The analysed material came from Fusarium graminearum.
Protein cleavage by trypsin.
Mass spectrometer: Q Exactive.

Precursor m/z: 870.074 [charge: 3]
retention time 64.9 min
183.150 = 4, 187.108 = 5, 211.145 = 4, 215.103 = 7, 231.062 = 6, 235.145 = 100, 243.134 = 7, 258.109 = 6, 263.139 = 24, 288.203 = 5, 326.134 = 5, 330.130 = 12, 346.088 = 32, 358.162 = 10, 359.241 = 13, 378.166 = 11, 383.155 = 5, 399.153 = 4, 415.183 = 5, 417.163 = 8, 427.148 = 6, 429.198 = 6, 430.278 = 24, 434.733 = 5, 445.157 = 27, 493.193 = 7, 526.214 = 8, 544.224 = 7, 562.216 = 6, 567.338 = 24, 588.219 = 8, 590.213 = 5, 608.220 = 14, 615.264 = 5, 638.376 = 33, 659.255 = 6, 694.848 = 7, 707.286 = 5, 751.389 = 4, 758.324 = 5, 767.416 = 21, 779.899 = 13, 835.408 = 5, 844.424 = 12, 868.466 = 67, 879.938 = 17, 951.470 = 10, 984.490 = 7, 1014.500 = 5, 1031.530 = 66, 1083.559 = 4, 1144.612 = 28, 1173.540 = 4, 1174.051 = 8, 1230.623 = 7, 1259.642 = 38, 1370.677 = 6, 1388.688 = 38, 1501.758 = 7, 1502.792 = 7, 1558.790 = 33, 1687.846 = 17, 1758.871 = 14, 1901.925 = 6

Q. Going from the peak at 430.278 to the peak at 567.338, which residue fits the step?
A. The gap equals 137.060 and corresponds to histidine (H), which has a residue mass of 137.059.

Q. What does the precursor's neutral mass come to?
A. It comes to 2607.200 Da, via (m/z − 1.00728) × 3.

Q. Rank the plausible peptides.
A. YVDDDVE[Methyl]AEGLEDLYTEAHAAIR
Conf.: probable, 90%
Alternatives: none found

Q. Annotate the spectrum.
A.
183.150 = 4 unassigned, 187.108 = 5 internal VD-CO, 211.145 = 4 unassigned, 215.103 = 7 internal VD, 231.062 = 6 internal DD, 235.145 = 100 a2, 243.134 = 7 internal VE[Methyl], 258.109 = 6 internal AEG, 263.139 = 24 b2, 288.203 = 5 y2, 326.134 = 5 unassigned, 330.130 = 12 internal VDD, 346.088 = 32 internal DDD, 358.162 = 10 internal DVE[Methyl], 359.241 = 13 y3, 378.166 = 11 b3, 383.155 = 5 unassigned, 399.153 = 4 unassigned, 415.183 = 5 internal GLED, 417.163 = 8 unassigned, 427.148 = 6 unassigned, 429.198 = 6 internal DVE[Methyl]A, 430.278 = 24 y4, 434.733 = 5 y8++, 445.157 = 27 internal VDDD, 493.193 = 7 b4, 526.214 = 8 unassigned, 544.224 = 7 unassigned, 562.216 = 6 unassigned, 567.338 = 24 y5, 588.219 = 8 unassigned, 590.213 = 5 b5-H2O, 608.220 = 14 b5, 615.264 = 5 unassigned, 638.376 = 33 y6, 659.255 = 6 unassigned, 694.848 = 7 y12++, 707.286 = 5 b6, 751.389 = 4 y13++, 758.324 = 5 unassigned, 767.416 = 21 y7, 779.899 = 13 y14++, 835.408 = 5 y15-H2O++, 844.424 = 12 y15++, 868.466 = 67 y8, 879.938 = 17 y16++, 951.470 = 10 y17++, 984.490 = 7 unassigned, 1014.500 = 5 y9-NH3, 1031.530 = 66 y9, 1083.559 = 4 unassigned, 1144.612 = 28 y10, 1173.540 = 4 y21++, 1174.051 = 8 y21++ isotope, 1230.623 = 7 unassigned, 1259.642 = 38 y11, 1370.677 = 6 y12-H2O, 1388.688 = 38 y12, 1501.758 = 7 y13, 1502.792 = 7 unassigned, 1558.790 = 33 y14, 1687.846 = 17 y15, 1758.871 = 14 y16, 1901.925 = 6 y17

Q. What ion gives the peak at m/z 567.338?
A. m/z 567.338 represents y5, namely the last 5 residues (HAAIR), charge 1+.